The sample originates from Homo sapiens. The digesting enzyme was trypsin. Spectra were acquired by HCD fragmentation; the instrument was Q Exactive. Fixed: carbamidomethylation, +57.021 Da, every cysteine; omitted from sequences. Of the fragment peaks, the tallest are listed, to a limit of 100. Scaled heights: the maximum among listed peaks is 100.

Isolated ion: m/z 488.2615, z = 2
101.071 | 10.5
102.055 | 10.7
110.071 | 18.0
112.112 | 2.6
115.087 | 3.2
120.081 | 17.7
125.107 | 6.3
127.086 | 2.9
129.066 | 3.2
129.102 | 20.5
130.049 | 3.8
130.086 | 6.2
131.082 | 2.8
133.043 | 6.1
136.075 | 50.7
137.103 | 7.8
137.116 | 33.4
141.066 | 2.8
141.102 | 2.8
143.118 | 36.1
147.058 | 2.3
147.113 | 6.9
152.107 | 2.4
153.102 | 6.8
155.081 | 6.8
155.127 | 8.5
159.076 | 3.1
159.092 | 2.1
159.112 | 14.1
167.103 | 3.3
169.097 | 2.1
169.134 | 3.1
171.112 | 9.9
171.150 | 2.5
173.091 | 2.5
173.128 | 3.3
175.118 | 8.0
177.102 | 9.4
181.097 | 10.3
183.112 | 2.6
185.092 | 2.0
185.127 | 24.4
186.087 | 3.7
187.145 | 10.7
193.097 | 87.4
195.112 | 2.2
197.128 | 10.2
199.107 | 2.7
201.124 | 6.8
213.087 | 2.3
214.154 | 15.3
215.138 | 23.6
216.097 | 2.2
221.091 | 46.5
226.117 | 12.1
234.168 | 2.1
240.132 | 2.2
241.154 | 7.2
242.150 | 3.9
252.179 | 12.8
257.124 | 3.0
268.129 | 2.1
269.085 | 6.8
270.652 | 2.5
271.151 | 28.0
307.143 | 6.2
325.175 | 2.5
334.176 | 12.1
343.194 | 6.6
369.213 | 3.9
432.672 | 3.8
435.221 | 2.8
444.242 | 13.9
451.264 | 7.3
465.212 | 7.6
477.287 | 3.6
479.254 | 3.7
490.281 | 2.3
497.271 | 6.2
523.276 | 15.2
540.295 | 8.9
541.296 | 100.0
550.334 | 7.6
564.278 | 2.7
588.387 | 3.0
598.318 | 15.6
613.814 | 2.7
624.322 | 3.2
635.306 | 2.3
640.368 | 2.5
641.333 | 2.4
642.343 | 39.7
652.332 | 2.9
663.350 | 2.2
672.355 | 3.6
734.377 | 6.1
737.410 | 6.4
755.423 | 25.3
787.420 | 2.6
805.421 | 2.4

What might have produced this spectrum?
GYLTPTSAR(+10.01) (99%)

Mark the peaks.
185.127 y1, 343.194 y3, 444.242 y4, 541.296 y5, 271.151 y5(2+), 642.343 y6, 755.423 y7, 221.091 b2, 334.176 b3, 435.221 b4, 737.410 y7-18, 369.213 y7-18(2+), 193.097 a2, 479.254 parent-18(2+), 131.082 int SA-28, 141.066 int SA-18, 159.076 int SA, 171.112 int TP-28, 181.097 int TP-18, 187.145 int LT-28, 197.128 int LT-18, 199.107 int TP, 215.138 int LT, 136.075 Imm-Y

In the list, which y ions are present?
y1, y3, y4, y5, y6 and y7.

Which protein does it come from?
DNA-directed RNA polymerase I subunit RPA1 (POLR1A, O95602), residues 254 to 262.